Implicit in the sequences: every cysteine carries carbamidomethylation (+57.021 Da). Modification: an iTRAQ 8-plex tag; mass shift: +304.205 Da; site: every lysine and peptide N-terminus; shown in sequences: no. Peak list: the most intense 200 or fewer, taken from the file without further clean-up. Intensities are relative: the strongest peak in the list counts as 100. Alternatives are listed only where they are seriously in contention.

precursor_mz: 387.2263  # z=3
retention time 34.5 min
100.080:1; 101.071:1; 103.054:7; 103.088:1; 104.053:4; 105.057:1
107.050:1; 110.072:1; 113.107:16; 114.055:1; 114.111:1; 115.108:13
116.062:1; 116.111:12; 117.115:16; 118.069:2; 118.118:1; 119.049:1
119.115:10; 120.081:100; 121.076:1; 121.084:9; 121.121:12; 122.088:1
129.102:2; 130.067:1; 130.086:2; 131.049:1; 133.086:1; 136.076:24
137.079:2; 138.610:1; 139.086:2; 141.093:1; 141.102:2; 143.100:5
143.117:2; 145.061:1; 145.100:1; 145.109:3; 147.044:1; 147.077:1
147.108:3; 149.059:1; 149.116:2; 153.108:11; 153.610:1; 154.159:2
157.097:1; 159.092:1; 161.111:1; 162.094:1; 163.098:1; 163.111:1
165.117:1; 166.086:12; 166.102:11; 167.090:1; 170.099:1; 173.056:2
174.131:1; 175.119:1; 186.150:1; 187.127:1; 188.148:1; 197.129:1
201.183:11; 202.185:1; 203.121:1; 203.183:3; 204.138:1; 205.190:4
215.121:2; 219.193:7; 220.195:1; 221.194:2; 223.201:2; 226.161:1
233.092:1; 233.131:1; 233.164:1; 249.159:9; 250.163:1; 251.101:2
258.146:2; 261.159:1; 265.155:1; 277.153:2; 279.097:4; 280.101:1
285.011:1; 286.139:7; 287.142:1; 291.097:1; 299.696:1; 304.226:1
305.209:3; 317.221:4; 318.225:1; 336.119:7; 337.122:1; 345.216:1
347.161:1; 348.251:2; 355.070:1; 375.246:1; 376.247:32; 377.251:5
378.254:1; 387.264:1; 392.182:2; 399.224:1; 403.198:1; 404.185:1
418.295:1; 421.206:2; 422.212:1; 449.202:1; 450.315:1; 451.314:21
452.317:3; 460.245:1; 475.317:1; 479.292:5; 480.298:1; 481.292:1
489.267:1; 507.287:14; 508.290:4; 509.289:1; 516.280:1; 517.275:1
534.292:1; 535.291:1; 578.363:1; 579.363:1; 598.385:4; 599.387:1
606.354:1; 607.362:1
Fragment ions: no assignments
Candidates: unknown

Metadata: The enzyme used for digestion was trypsin. The peptides were measured on Q Exactive.